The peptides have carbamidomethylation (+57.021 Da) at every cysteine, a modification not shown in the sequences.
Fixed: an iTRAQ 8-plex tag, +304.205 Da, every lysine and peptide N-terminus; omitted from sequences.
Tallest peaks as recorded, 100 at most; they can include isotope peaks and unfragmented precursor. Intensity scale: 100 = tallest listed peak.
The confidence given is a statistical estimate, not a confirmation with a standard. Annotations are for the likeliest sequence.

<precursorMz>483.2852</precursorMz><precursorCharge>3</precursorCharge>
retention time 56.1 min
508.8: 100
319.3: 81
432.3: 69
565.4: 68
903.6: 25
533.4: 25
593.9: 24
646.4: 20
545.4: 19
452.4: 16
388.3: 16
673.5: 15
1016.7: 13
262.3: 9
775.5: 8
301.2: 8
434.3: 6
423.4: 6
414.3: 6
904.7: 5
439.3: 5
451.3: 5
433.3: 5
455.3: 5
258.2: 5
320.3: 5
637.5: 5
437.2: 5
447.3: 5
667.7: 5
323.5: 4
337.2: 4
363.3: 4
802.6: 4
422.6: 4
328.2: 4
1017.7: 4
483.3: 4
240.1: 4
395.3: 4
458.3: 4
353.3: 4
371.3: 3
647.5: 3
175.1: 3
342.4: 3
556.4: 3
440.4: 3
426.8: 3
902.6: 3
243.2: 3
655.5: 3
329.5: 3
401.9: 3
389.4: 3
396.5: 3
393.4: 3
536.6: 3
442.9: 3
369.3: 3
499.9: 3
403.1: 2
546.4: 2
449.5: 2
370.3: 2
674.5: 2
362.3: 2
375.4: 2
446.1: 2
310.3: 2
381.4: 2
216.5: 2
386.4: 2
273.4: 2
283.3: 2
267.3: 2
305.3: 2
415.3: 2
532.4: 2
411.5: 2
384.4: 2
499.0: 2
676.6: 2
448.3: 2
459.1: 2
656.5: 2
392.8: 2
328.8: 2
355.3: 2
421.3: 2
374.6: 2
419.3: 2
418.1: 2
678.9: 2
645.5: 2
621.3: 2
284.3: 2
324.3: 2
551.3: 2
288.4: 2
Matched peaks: 175.1 y1; 262.3 y2; 319.3 y3; 432.3 y4; 545.4 y5; 673.5 y6; 802.6 y7; 401.9 y7^2+; 458.3 y8^2+; 434.3 b1; 533.4 b2; 646.4 b3; 775.5 b4; 388.3 b4^2+; 903.6 b5; 452.4 b5^2+; 1016.7 b6; 508.8 b6^2+; 565.4 b7^2+; 593.9 b8^2+; 301.2 y3-H2O; 414.3 y4-H2O; 433.3 y4 iso1; 546.4 y5 iso1; 647.5 b3 iso1; 674.5 y6 iso1; 904.7 b5 iso1; 1017.7 b6 iso1
Ranking:
1) EVLEQLIGSR	0.99
Modifications: only the fixed ones
Chemical formula: C56[13C]7H110N17[15N]O20
Calculated monoisotopic mass: 1446.8349 Da
Mass error: -0.8 ppm
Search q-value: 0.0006
Measured neutral mass: 1446.834 Da
Stretches of unproven order: none

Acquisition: Sample from Rattus rattus. Enzyme used for proteolysis: trypsin. The measurements used LTQ Orbitrap Velos as the mass spectrometer and CID for fragmentation. Expect fragment mass errors of up to 0.5 m/z.